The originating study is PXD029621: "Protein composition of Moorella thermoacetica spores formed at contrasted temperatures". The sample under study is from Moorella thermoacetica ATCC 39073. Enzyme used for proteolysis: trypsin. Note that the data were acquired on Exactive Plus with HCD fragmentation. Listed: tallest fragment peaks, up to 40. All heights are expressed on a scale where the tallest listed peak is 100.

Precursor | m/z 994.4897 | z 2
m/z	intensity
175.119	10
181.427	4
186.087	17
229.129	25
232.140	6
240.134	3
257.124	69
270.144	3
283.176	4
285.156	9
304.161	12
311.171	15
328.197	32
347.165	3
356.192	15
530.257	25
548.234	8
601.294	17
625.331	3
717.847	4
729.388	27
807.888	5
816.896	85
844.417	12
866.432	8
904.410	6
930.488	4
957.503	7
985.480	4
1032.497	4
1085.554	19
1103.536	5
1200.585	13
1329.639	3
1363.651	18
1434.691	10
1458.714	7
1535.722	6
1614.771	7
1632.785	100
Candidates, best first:
#1 AGGAVPTAYDQIDKAPEER	99%
Mods: none | Formula: C85H134N24O31 | Error: +0.1 ppm | Share of listed intensity explained: 91% | Measured neutral mass: 1986.965 Da | Order not fixed by the main ion series: A1-G3, P16-E17
Ions assigned:
175.119	10	y1
181.427	4	n/a
186.087	17	b3
229.129	25	a4
232.140	6	n/a
240.134	3	n/a
257.124	69	b4
270.144	3	internal PTA
283.176	4	n/a
285.156	9	internal GGAV
304.161	12	y2
311.171	15	n/a
328.197	32	a5
347.165	3	n/a
356.192	15	b5
530.257	25	y4
548.234	8	internal PTAYD
601.294	17	y5
625.331	3	b8
717.847	4	y12(2+)
729.388	27	y6
807.888	5	y14-18(2+)
816.896	85	y14(2+)
844.417	12	y7
866.432	8	y15(2+)
904.410	6	n/a
930.488	4	n/a
957.503	7	y8
985.480	4	precursor-18(2+)
1032.497	4	n/a
1085.554	19	y9
1103.536	5	n/a
1200.585	13	y10
1329.639	3	n/a
1363.651	18	y11
1434.691	10	y12
1458.714	7	b15
1535.722	6	y13
1614.771	7	y14-18
1632.785	100	y14